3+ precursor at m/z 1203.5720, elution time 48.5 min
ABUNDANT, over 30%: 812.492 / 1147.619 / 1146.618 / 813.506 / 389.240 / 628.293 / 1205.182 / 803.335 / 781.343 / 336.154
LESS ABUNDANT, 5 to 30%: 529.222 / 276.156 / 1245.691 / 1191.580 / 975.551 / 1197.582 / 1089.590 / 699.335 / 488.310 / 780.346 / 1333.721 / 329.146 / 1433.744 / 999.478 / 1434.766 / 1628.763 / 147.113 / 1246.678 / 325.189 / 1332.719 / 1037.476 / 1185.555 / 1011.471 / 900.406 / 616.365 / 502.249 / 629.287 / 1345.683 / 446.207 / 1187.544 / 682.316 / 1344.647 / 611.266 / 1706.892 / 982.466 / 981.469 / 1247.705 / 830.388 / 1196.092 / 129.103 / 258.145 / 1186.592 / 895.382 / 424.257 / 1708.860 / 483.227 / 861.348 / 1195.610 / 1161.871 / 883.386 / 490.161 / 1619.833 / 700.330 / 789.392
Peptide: AEVNDVANSVMDGADAVMLSGETSVGNYPVQVIEK - strong, 90%
Molecular formula: C152H246N40O57S2
Bond coverage: 17 of 34
From protein: Pyruvate kinase (Celly_1256, F0RGQ5)
Residues: 295-329
Protein's organism: Cellulophaga lytica
Neutral mass: 3607.694 Da
Fragment assignments: y1-H2O at 129.103, y1 at 147.113, y2-H2O at 258.145, y2 at 276.156, internal PVQ at 325.189, internal VND at 329.146, y3 at 389.240, internal PVQV at 424.257, y4 at 488.310, b5 at 529.222, b6-NH3 at 611.266, y5 at 616.365, b6 at 628.293, b7-NH3 at 682.316, b7 at 699.335, y7 at 812.492, b9-NH3 at 883.386, b9 at 900.406, y8 at 975.551, b10-H2O at 981.469, b10-H2O isotope at 982.466, b10 at 999.478, y9 at 1089.590, y10 at 1146.618, y10 isotope at 1147.619, precursor-H2O 3+ at 1197.582, y11 at 1245.691, y12 at 1332.719, y12 isotope at 1333.721, y15 at 1619.833

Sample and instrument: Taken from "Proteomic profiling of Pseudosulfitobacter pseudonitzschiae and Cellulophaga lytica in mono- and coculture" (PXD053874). The study covers Cellulophaga lytica and Pseudosulfitobacter pseudonitzschiae. Recorded for this sample: material: cells from agar colonies; medium: RMAR agar (1.2% agar). Proteins were cut into peptides with trypsin. Fragmentation by HCD; spectra measured on Orbitrap Exploris 480.